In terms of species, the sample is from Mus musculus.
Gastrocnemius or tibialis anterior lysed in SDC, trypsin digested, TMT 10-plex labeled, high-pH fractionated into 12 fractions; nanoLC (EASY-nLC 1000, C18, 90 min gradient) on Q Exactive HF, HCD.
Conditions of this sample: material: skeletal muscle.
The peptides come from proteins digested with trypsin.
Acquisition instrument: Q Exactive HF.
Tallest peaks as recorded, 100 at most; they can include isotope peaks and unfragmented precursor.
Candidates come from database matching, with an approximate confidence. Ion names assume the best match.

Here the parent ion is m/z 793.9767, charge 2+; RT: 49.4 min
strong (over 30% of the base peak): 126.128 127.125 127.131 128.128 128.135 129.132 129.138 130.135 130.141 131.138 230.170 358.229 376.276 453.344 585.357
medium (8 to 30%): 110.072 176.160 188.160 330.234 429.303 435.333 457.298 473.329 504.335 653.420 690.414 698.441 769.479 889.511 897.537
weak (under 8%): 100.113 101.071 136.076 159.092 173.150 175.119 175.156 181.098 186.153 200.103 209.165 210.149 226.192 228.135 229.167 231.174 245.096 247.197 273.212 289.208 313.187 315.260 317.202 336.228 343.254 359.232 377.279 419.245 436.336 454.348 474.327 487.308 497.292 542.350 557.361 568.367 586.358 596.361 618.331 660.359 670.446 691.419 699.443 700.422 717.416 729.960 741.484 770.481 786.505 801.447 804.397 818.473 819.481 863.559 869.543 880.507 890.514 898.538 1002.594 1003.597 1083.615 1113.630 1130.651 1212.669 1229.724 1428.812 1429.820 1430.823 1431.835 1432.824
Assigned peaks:
* 376.276 = y1 +K(+229.16)
* 504.335 = y2 +Q
* 690.414 = y3 +W
* 818.473 = y4 +Q
* 889.511 = y5 +A
* 1002.594 = y6 +L
* 1130.651 = y7 +Q
* 1229.724 = y8 +V
* 358.229 = b1 +(+229.16)-Q
* 457.298 = b2 +V
* 585.357 = b3 +Q
* 698.441 = b4 +L
* 769.479 = b5 +A
* 897.537 = b6 +Q
* 1083.615 = b7 +W
* 487.308 = y2-NH3
* 801.447 = y4-NH3
* 1113.630 = y7-NH3
* 880.507 = b6-NH3
* 330.234 = a1
* 429.303 = a2
* 557.361 = a3
* 670.446 = a4
* 741.484 = a5
* 869.543 = a6
* 200.103 = internal-AQ
* 228.135 = internal-VQ
* 313.187 = internal-QLA
* 101.071 = Imm-Q
* 159.092 = Imm-W
* 230.170 = tag ion
* 126.128 = reporter ion
* 127.125 = reporter ion
* 127.131 = reporter ion
* 128.128 = reporter ion
* 128.135 = reporter ion
* 129.132 = reporter ion
* 129.138 = reporter ion
* 130.135 = reporter ion
* 130.141 = reporter ion
* 131.138 = reporter ion
* 231.174 = tag ion 13C
* 359.232 = b1 13C
* 377.279 = y1 13C
* 586.358 = b3 13C
* 691.419 = y3 13C
* 699.443 = b4 13C
* 770.481 = b5 13C
* 819.481 = y4 13C
* 890.514 = y5 13C
* 898.538 = b6 13C
* 1003.597 = y6 13C
Matches:
- (+229.16)-QVQLAQWQK(+229.16)	99%
Modified residues: a TMT 6/10/11-plex tag on the N-terminus and a TMT 6/10/11-plex tag on K9
Elemental formula: C67[13C]8H121N17[15N]2O18
Error: +2.7 ppm
Cleavages seen: 8 of 8
Taxon: Mus musculus
Observed mass: 1585.939 Da
Order not shown by the fragments: none